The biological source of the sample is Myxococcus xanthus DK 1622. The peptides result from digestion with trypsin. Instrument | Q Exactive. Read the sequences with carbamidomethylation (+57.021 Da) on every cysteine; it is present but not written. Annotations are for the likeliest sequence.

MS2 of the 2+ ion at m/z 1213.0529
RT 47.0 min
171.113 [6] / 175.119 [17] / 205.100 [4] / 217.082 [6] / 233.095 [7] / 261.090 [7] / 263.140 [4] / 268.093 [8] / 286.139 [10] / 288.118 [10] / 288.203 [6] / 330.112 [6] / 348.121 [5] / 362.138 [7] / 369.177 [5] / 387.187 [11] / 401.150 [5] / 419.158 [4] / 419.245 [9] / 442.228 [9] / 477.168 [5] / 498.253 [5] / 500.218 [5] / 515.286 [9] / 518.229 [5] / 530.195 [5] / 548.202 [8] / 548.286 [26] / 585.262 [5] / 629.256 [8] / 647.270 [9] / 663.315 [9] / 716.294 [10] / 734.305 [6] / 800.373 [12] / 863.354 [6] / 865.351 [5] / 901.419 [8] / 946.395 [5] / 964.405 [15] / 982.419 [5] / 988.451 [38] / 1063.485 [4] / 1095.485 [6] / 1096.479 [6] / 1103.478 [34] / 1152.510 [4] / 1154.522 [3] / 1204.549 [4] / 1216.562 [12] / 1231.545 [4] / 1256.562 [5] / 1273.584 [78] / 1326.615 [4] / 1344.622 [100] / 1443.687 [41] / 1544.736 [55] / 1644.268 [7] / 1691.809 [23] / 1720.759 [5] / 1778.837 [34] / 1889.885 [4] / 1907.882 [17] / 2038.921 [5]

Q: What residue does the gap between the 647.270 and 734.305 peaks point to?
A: With a residue mass of 87.032, serine (S) matches the gap of 87.035.

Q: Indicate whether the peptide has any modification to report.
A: No, nothing to report.

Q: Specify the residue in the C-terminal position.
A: Arginine, written R.

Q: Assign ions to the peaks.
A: 175.119 -> y1; 288.203 -> y2; 419.245 -> y3; 548.286 -> y4; 663.315 -> y5; 800.373 -> y6; 901.419 -> y7; 988.451 -> y8; 1103.478 -> y9; 1216.562 -> y10; 1273.584 -> y11; 1344.622 -> y12; 1443.687 -> y13; 1544.736 -> y14; 1691.809 -> y15; 1778.837 -> y16; 1907.882 -> y17; 2038.921 -> y18; 171.113 -> b2; 286.139 -> b3; 387.187 -> b4; 518.229 -> b5; 647.270 -> b6; 734.305 -> b7; 982.419 -> b9; 1256.562 -> y11-NH3; 1326.615 -> y12-H2O; 1889.885 -> y17-H2O; 1154.522 -> y21-H2O++; 369.177 -> b4-H2O; 500.218 -> b5-H2O; 629.256 -> b6-H2O; 716.294 -> b7-H2O; 863.354 -> b8-H2O; 964.405 -> b9-H2O; 1063.485 -> b10-H2O; 1204.549 -> parent-NH3++; 205.100 -> int. TM-CO; 217.082 -> int. DT; 233.095 -> int. TM; 261.090 -> int. ME; 288.118 -> int. ADT; 330.112 -> int. DTM-H2O; 348.121 -> int. DTM; 362.138 -> int. TME; 419.158 -> int. ADTM; 477.168 -> int. DTME

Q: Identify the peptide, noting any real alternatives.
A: VADTMESFTVAGIDSTHDEMLR (confident)

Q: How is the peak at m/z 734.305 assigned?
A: The m/z 734.305 peak is b7, meaning the first 7 residues (VADTMES), charge 1+.